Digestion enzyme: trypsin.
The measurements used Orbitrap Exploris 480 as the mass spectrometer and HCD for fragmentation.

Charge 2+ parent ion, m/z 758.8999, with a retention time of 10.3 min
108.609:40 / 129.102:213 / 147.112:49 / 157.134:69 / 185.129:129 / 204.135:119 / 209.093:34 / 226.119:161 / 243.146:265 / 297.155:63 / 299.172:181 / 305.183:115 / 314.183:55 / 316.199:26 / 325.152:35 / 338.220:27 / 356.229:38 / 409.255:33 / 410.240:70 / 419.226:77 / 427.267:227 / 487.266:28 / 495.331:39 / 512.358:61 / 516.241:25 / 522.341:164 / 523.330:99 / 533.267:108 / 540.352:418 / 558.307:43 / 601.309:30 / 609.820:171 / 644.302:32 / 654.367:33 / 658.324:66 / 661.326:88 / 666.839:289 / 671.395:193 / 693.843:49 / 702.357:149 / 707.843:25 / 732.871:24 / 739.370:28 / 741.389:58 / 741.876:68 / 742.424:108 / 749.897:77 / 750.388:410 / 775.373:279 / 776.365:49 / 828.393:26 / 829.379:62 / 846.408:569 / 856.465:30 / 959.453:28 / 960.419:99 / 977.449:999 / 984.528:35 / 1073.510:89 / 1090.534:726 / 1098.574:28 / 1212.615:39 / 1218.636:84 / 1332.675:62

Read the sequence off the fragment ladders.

For the precursor at m/z 758.8999 in charge state 2+, the neutral mass is 1515.785 Da.

The y series is read from the C-terminus and starts from water plus a proton (19.018):
y1 147.112: +128.094 = K
y2 204.135: +57.023 = G
y3 305.183: +101.048 = T
y4 419.226: +114.043 = N
y5 533.267: +114.041 = N
y6 661.326: +128.059 = Q
y7 775.373: +114.047 = N
y8 846.408: +71.035 = A
y9 977.449: +131.041 = M
y10 1090.534: +113.085 = L/I
y11 1218.636: +128.102 = K
y12 1332.675: +114.039 = N
How far from the last y ion to MH+? 184.12 = a mass that would fit A + L/I

The b ladder begins at 1.007 (a proton) and is read from the N-terminus:
b2 185.129: +184.122 = a mass that would fit A + L/I
b3 299.172: +114.043 = N
b4 427.267: +128.095 = K
b5 540.352: +113.085 = L/I
b6 671.395: +131.043 = M
b7 742.424: +71.029 = A
b8 856.465: +114.041 = N
b9 984.528: +128.063 = Q
b10 1098.574: +114.046 = N
b11 1212.615: +114.041 = N
Difference between MH+ less water and the last b ion: 286.17 = a gap of unknown composition

Reading, N- to C-terminus: <gap 184.122>NKLMANQNNTGK (unresolved stretches are given as masses). Any L could be I.

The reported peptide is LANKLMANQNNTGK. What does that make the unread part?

LA accounts for the 184.122 gap (calc. 184.121).
Whole peptide: calculated 1515.783 Da, measured 1515.785.

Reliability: confident, 99%
Ions assigned: y1-H2O (129.102), y1 (147.112), a2 (157.134), b2 (185.129), y2 (204.135), NK internal (243.146), b3 (299.172), y3 (305.183), ANK internal (314.183), NKL internal (356.229), b4-H2O (409.255), b4-NH3 (410.240), y4 (419.226), b4 (427.267), a5 (512.358), y5-NH3 (516.241), b5-H2O (522.341), b5-NH3 (523.330), y5 (533.267), b5 (540.352), y11-NH3²⁺ (601.309), y11²⁺ (609.820), y6-NH3 (644.302), b6-NH3 (654.367), y12-NH3²⁺ (658.324), y6 (661.326), y12²⁺ (666.839), b6 (671.395), y13-NH3²⁺ (693.843), y13²⁺ (702.357), b7 (742.424), precursor-H2O²⁺ (749.897), precursor-NH3²⁺ (750.388), y7 (775.373), y8-H2O (828.393), y8-NH3 (829.379), y8 (846.408), b8 (856.465), y9-NH3 (960.419), y9 (977.449), b9 (984.528), y10-NH3 (1073.510), y10 (1090.534), b10 (1098.574), b11 (1212.615), y11 (1218.636), y12 (1332.675)